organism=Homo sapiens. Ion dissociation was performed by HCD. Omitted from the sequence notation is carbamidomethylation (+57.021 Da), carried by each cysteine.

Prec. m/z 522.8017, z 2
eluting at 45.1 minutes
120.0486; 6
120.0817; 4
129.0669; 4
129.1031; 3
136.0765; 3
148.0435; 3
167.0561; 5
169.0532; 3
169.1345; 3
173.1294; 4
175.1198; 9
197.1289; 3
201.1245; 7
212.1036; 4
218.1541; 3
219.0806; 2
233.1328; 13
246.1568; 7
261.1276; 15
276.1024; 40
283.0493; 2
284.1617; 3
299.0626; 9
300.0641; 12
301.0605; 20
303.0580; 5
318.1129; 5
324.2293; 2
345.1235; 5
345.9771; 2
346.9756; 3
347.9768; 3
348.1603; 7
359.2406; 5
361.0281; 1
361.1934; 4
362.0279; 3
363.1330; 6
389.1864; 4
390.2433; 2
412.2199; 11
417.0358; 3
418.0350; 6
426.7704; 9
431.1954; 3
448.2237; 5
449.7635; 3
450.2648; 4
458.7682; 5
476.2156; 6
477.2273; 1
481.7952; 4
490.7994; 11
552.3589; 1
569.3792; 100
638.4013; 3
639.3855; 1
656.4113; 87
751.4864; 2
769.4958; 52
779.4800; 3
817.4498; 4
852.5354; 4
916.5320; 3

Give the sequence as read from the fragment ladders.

Precursor at m/z 522.8017 and 2+, hence neutral mass 1043.589 Da.

y ions, from the C-terminus, starting at water plus a proton (19.018):
y1 175.1198: +156.1020 = R
y2 246.1568: +71.0370 = A
y3 359.2406: +113.0838 = L/I
y5 569.3792: +210.1386 = possibly L/I + P
y6 656.4113: +87.0321 = S
y7 769.4958: +113.0845 = L/I
y8 916.5320: +147.0362 = M(+15.99)
Remainder from the last y ion to MH+: 128.06 = possibly Q, or A + G

The b ladder begins at 1.007 (a proton) and is read from the N-terminus:
b? 129.0669: +128.0596 = possibly Q, or A + G
b? 276.1024: +147.0355 = M(+15.99)
b? 389.1864: +113.0840 = L/I
b? 476.2156: +87.0292 = S

So far the sequence reads [128.0596 Da]M[Oxidation]LS[210.1386 Da]LAR, with masses in place of the unread parts. Mass does not tell L from I, so L stands for either.

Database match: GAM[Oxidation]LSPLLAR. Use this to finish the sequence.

- GA: calculated 128.059, observed 128.0596
- PL: calculated 210.137, observed 210.1386
The peptide's calculated mass is 1043.580 Da.

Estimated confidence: 0.99
Identified fragments: 569.38 -> y5 | 656.41 -> y6 | 769.50 -> y7 | 276.10 -> b3 | 261.13 -> internal M[Oxidation]L | 233.13 -> internal M[Oxidation]L-CO | 412.22 -> b5-CH4SO | 490.80 -> prec-CH4SO 2+ | 426.77 -> y8-CH4SO 2+ | 175.12 -> y1 | 348.16 -> internal M[Oxidation]LS | 246.16 -> y2 | 201.12 -> internal LS | 476.22 -> b5 | 448.22 -> a5 | 458.77 -> y8 2+ | 359.24 -> y3 | 361.19 -> a4 | 852.54 -> y8-CH4SO | 212.10 -> b3-CH4SO | 173.13 -> internal LS-CO | 389.19 -> b4 | 129.07 -> b2 | 916.53 -> y8 | 638.40 -> y6-H2O | 449.76 -> y8-H2O 2+ | 324.23 -> internal PLL | 751.49 -> y7-H2O | 219.08 -> internal AM[Oxidation] | 639.39 -> y6-NH3